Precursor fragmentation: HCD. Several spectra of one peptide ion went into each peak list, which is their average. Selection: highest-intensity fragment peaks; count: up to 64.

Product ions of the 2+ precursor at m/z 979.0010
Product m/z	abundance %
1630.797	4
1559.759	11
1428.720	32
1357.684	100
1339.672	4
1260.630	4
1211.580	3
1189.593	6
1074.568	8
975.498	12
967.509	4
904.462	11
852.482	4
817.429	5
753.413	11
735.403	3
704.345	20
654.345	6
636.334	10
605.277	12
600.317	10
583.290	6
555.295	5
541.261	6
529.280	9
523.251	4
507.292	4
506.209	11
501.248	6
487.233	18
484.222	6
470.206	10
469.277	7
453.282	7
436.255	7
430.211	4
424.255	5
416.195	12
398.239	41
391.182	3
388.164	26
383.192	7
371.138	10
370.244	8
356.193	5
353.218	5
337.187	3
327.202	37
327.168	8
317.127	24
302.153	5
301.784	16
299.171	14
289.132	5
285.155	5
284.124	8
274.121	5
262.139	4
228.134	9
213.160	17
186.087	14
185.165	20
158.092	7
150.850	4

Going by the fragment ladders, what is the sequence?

The neutral mass calculated from the precursor m/z 979.0010 and charge 2+ is 1955.987 Da.

Stepping through the y ions from the C-terminus, beginning from water plus a proton (19.018):
y2 262.139: +243.121 = a gap that may be D + K, or R + S (this step gives no order)
y3 391.182: +129.043 = E
y4 506.209: +115.027 = D
y5 605.277: +99.068 = V
y6 704.345: +99.068 = V
y7 817.429: +113.084 = L/I
y8 904.462: +87.033 = S
y9 975.498: +71.036 = A
y10 1074.568: +99.070 = V
y11 1189.593: +115.025 = D
y12 1260.630: +71.037 = A
y13 1357.684: +97.054 = P
y14 1428.720: +71.036 = A
y15 1559.759: +131.039 = M
y16 1630.797: +71.038 = A
Beyond the last y ion, up to the whole peptide (MH+): 326.20 = unidentified residues

From a start of one proton (1.007), the b ions read from the N-terminal end:
b2 213.160: +212.153 = a gap that may be L/I + V (this step gives no order)
b3 327.202: +114.042 = N
b4 398.239: +71.037 = A
b5 529.280: +131.041 = M
b6 600.317: +71.037 = A

Putting the steps together: [gap 212.153]NAMAPADVASLVVDE[gap 243.121]. This is not a full sequence. Mass does not tell L from I, so L stands for either.

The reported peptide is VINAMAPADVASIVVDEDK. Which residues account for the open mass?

- VI: calculated 212.152, observed 212.153
- DK: calculated 243.122, observed 243.121
Calculated mass 1955.987 Da; observed 1955.987 Da.

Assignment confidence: 99%
Annotated peaks:
158.092,int NA-CO
185.165,a2
186.087,int NA
213.160,b2
228.134,int IN
262.139,y2
274.121,int AMA
284.124,int PAD
299.171,int INA
317.127,int NAM
327.202,b3
370.244,a4
383.192,int PADV
388.164,int NAMA
391.182,y3
398.239,b4
430.211,int INAM
506.209,y4
529.280,b5
541.261,int PADVAS
583.290,b6-NH3
600.317,b6
605.277,y5
704.345,y6
817.429,y7
904.462,y8
975.498,y9
1074.568,y10
1189.593,y11
1260.630,y12
1339.672,y13-H2O
1357.684,y13
1428.720,y14
1559.759,y15
1630.797,y16